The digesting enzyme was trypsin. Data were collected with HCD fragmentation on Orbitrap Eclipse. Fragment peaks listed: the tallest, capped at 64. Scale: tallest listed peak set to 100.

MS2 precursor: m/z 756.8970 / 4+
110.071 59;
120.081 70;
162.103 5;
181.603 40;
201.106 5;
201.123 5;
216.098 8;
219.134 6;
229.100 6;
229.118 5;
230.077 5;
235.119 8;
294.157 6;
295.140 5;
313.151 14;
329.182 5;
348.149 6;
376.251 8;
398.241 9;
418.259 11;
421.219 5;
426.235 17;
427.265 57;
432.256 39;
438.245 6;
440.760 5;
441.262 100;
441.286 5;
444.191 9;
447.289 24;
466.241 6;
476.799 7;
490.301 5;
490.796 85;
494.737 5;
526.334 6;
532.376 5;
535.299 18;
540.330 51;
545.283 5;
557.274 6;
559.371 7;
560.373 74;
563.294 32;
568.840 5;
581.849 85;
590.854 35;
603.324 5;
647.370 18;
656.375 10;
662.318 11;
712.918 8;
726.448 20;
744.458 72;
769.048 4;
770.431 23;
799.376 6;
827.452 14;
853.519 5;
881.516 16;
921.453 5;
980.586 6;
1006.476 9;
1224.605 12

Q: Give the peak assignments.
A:
y2 219.13
y6 662.32
y7 799.38
y11 1224.61
b1 376.25
b2 447.29
b3 560.37
b5 744.46
b6 881.52
b6^2 441.26
b7 980.59
b7^2 490.80
b8^2 540.33
b9^2 590.85
b10^2 656.38
b11^2 712.92
b12^2 770.43
b13^2 827.45
y2-H2O 201.12
y3-H2O 329.18
b5-H2O 726.45
b6-H2O^2 432.26
b9-H2O^2 581.85
b10-H2O^2 647.37
a3 532.38
a6 853.52
internal PM-CO 201.11
internal TN 216.10
internal PM 229.10
internal LD 229.12
internal DN 230.08
internal HP 235.12
internal PTN-H2O 295.14
internal PTN 313.15
internal PSHV 421.22
internal PTNL 426.24
internal PMSQ 444.19
internal TNLH 466.24
internal PMSQL 557.27
internal PTNLH 563.29
imm(H) 110.07
imm(F) 120.08

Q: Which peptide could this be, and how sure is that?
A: (+304.21)-AALPSHVVTMLDNFPTNLHPMSQLS
Reliability: 0.99

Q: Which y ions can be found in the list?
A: y2, y6, y7 and y11.

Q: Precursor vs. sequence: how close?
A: Referenced to the computed m/z of 756.8956, the error is +1.8 ppm.

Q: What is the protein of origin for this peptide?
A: Citrate synthase, mitochondrial (Cs, Q9CZU6), residues 145 to 169.

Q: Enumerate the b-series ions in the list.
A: b1, b2, b3, b5, b6, b7, b8, b9, b10, b11, b12 and b13.